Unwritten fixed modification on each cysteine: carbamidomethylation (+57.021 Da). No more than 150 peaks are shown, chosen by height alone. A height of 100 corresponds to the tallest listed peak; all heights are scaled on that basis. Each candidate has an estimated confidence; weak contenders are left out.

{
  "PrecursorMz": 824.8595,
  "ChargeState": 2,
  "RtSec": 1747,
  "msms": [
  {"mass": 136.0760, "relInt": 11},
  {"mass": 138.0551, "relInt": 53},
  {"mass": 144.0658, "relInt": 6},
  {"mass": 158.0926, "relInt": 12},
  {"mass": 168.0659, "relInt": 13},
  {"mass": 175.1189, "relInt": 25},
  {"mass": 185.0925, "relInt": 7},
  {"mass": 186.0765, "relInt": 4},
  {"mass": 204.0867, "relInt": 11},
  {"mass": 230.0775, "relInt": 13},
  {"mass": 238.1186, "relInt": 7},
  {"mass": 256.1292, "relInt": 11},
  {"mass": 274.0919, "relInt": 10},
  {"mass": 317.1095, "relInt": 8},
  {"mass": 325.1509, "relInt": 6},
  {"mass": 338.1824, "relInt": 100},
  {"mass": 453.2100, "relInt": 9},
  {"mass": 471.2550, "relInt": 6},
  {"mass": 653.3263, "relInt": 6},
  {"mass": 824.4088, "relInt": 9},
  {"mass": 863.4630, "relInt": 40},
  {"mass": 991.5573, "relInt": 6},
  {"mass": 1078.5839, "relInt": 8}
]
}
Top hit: ISHAGEYTCEYYR
Est. probability: 60%
Ions assigned: imm. Y = 136.0760; y1-17 = 158.0926; y1 = 175.1189; b3 = 338.1824

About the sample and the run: This one is from Equus caballus. Conditions of this sample: material: synovial fluid; health: osteoarthritis; extract: ProteoMiner low-abundance protein enrichment, on-bead tryptic digest. The digest was prepared with trypsin. What were the spectra measured on? Q Exactive.